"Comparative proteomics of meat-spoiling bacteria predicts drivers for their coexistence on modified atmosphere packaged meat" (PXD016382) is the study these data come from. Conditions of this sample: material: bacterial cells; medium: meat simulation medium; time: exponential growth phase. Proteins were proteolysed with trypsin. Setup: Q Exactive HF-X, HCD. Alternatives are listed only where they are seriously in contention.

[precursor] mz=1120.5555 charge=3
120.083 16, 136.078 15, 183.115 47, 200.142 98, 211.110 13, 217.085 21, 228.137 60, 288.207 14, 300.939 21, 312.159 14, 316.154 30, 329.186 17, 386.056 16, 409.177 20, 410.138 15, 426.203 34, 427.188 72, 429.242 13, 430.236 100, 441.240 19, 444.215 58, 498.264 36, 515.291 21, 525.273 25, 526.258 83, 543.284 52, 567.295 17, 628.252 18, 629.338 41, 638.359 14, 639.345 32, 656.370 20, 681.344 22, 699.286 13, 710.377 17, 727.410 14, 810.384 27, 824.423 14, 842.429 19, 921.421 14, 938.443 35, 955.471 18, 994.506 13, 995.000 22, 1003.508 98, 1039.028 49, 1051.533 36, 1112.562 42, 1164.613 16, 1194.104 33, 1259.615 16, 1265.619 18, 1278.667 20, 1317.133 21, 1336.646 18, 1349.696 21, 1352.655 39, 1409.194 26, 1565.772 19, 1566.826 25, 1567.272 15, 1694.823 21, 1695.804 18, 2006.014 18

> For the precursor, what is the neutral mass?
Computed: 3358.645 Da. Method: (m/z − 1.00728) × 3.

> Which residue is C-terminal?
K (lysine).

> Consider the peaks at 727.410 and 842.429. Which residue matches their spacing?
Observed 115.019, residue mass 115.027, matched to aspartate (D).

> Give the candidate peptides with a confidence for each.
QVTDVLADMYFAPTIESEANLLQENHPADK [very strong]

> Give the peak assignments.
120.083 (imm(F)); 136.078 (imm(Y)); 200.142 (a2+); 211.110 (b2-NH3+); 217.085 (int TD); 228.137 (b2+); 312.159 (b3-NH3+); 316.154 (y3-NH3+); 329.186 (b3+); 426.203 (b4-H2O+); 427.188 (b4-NH3+); 429.242 (int TDVL); 430.236 (y4+); 441.240 (int PTIE); 444.215 (b4+); 515.291 (a5+); 525.273 (b5-H2O+); 526.258 (b5-NH3+); 543.284 (b5+); 567.295 (y5+); 638.359 (b6-H2O+); 639.345 (b6-NH3+); 656.370 (b6+); 681.344 (y6+); 710.377 (b7-NH3+); 727.410 (b7+); 810.384 (y7+); 824.423 (b8-H2O+); 842.429 (b8+); 921.421 (y8-NH3+); 938.443 (y8+); 955.471 (b9-H2O+); 994.506 (y18-H2O++); 995.000 (y18-NH3++); 1003.508 (y18++); 1039.028 (y19++); 1051.533 (y9+); 1112.562 (y20++); 1164.613 (y10+); 1194.104 (y21++); 1259.615 (y22++); 1278.667 (y11+); 1317.133 (y23++); 1336.646 (b12-H2O+); 1349.696 (y12+); 1352.655 (y24++); 1409.194 (y25++); 1565.772 (y14+); 1694.823 (y15+); 2006.014 (y18+)

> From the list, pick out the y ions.
y4, y5, y6, y7, y8, y9, y10, y11, y12, y14, y15, y18, y19, y20, y21, y22, y23, y24 and y25.

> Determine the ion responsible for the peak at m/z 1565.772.
For m/z 1565.772, the assignment is y14+: the last 14 residues (SEANLLQENHPADK), charge 1+.